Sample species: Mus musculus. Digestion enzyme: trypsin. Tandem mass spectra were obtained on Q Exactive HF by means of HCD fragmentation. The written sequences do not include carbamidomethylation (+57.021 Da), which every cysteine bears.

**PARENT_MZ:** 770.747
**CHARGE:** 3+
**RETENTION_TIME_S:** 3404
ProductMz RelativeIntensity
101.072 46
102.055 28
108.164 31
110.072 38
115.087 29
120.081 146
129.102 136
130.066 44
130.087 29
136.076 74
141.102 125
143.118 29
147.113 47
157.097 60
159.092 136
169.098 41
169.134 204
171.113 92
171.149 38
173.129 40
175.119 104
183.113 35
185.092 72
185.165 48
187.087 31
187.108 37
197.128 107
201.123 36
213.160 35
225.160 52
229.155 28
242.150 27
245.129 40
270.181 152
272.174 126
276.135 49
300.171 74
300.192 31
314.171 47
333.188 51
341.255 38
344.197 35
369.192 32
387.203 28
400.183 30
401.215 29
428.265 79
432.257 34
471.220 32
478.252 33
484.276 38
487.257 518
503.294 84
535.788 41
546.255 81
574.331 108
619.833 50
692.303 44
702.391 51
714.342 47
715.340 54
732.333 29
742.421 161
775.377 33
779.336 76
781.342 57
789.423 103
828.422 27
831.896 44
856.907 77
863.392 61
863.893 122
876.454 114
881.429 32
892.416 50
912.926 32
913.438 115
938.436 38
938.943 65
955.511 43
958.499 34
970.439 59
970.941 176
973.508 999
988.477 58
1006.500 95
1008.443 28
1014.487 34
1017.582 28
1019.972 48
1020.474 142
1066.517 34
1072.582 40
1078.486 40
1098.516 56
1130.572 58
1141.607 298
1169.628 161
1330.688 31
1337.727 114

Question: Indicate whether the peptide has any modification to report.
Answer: No modifications to list.

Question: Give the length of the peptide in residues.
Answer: 22 residues long.

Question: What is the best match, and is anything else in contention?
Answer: KLWPFVSDPAPVPSSQAAVSAR - 0.99

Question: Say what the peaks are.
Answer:
b8: 973.51
b8^2: 487.26
b10: 1141.61
internal PV-28: 169.13
y12: 1169.63
imm F: 120.08
imm W: 159.09
internal LW-28: 272.17
internal PA-28: 141.10
b12: 1337.73
y9: 876.45
y6: 574.33
internal PV: 197.13
y1: 175.12
y8: 789.42
y5: 503.29
internal PFVSD: 546.26
b3: 428.27
internal LW: 300.17
internal PS: 185.09
internal PS-28: 157.10
b2-17: 225.16
y7: 702.39
y3: 333.19
b11^2: 619.83
imm Q: 101.07
b8-18: 955.51
b9^2: 535.79
internal PA: 169.10
y11: 1072.58
internal PF: 245.13
internal VS: 187.11
internal PFV: 344.20
y4: 432.26
b8-18^2: 478.25
internal PSSQA: 471.22
internal PSSQ: 400.18
internal AAV: 242.15
Probably mixed in: LGVVDVFQEDKADLSGM(ox)SPER [z=3] - b2 171.11, b3 270.18, y3 401.22, b5 484.28, y6 692.30, y7 779.34, y8 892.42, y10 1078.49